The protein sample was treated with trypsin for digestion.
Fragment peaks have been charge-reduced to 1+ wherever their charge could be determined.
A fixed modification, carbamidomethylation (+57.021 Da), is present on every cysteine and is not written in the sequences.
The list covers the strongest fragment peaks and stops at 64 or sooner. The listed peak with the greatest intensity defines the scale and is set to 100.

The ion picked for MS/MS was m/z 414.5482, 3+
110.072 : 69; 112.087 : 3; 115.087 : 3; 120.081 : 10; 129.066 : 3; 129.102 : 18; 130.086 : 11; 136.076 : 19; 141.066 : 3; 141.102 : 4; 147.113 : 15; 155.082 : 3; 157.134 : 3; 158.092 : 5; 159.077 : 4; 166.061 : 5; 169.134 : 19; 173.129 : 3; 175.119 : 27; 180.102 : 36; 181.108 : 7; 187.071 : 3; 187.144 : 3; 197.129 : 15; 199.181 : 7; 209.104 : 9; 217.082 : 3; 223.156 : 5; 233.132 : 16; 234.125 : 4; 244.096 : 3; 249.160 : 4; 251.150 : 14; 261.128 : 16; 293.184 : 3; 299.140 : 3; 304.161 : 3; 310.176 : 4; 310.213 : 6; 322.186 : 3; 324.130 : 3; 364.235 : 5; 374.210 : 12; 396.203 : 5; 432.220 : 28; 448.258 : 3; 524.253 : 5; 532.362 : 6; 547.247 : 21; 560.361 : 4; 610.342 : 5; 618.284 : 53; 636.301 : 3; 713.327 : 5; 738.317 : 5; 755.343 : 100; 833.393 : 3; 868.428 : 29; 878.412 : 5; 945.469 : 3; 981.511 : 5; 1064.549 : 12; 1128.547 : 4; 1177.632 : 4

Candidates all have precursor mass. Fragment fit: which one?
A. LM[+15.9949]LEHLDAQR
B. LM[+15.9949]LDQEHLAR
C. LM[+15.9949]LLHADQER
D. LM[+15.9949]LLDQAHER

The peptide is LM[+15.9949]LLHADQER (C).

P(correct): 0.99
Matched peaks: y1 at 175.119 | y2 at 304.161 | y3 at 432.220 | y4 at 547.247 | y5 at 618.284 | y6 at 755.343 | y7 at 868.428 | y8 at 981.511 | y9 at 1128.547 | b2 at 261.128 | b3 at 374.210 | y1-NH3 at 158.092 | y6-NH3 at 738.317 | y9-CH4SO at 1064.549 | b2-CH4SO at 197.129 | b3-CH4SO at 310.213 | a2 at 233.132 | internal AD-CO at 159.077 | internal HA-CO at 181.108 | internal AD at 187.071 | internal HA at 209.104 | internal LH-CO at 223.156 | internal LH at 251.150 | internal LHA at 322.186 | internal HAD at 324.130 | internal LLH at 364.235 | immonium H at 110.072 | immonium R-NH3 at 112.087